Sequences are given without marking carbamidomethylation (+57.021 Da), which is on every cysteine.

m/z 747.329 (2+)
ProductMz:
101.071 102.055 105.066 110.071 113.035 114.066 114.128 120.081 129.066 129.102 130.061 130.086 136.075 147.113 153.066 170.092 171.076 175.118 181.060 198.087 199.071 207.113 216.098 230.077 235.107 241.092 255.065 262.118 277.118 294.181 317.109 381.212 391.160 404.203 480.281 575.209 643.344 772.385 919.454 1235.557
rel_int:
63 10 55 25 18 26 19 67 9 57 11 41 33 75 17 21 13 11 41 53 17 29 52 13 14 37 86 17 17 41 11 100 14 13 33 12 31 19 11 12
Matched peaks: 147.11 is y1, 294.18 is y2, 381.21 is y3, 480.28 is y4, 643.34 is y5, 772.39 is y6, 919.45 is y7, 1235.56 is y10, 575.21 is b5, 129.10 is y1-H2O, 130.09 is y1-NH3, 241.09 is b2-H2O, 198.09 is int. QS-H2O, 207.11 is int. SF-CO, 216.10 is int. QS, 230.08 is int. DN, 235.11 is int. SF, 262.12 is int. NF, 277.12 is int. FE, 317.11 is int. SDN, 391.16 is int. NFE, 101.07 is Q immonium, 102.06 is E immonium, 120.08 is F immonium, 136.08 is Y immonium
Candidates, best first:
1. (carb)-SQSDNFEYVSFK - medium, 80%
2. anything else - very low, 20%
Precursor neutral mass: 1492.643 Da

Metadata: Enzyme: trypsin.